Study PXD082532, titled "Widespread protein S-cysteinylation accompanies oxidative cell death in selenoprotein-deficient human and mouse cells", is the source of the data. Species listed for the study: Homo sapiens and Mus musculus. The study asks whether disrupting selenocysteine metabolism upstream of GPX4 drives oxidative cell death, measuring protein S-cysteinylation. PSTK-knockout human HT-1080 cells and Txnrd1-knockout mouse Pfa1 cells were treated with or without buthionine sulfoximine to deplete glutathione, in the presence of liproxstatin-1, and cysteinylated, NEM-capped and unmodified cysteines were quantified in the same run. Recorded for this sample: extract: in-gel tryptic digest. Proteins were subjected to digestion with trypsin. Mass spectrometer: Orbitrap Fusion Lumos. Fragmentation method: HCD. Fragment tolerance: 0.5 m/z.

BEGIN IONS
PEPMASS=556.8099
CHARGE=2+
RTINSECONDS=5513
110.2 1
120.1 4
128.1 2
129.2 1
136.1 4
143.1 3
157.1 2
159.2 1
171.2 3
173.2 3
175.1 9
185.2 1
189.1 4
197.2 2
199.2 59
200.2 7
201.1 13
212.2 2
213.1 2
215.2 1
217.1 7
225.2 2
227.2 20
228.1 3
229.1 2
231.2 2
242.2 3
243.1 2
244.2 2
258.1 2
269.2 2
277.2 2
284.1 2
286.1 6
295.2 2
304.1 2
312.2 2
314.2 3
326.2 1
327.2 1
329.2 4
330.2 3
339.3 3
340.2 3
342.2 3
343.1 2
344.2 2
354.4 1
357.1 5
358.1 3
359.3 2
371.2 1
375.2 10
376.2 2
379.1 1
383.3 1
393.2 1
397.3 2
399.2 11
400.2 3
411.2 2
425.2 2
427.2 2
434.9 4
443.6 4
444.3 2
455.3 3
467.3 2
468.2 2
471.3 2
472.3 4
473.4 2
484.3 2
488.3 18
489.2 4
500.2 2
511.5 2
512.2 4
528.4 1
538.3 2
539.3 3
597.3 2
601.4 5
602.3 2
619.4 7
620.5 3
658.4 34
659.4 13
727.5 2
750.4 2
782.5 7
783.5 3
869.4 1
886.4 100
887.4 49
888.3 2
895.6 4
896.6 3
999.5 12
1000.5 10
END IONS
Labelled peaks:
886.4,y7
199.2,a2
887.4,y7 isotope
658.4,y6
227.2,b2
488.3,y4
659.4,y6 isotope
999.5,y8
1000.5,y8 isotope
375.2,y3
175.1,y1
286.1,y2-H2O
601.4,y5
357.1,y3-H2O
512.2,b4
489.2,y4 isotope
455.3,b3
304.1,y2
376.2,y3 isotope
602.3,y5 isotope
Best match: LLC[Nethylmaleimide]GLLAER [0.99]
Chemical formula: C49H85N13O14S
Monoisotopic mass: 1111.6060 Da
Error: -0.6 ppm
Explained intensity: 63%
Cleavages seen: 8 of 8
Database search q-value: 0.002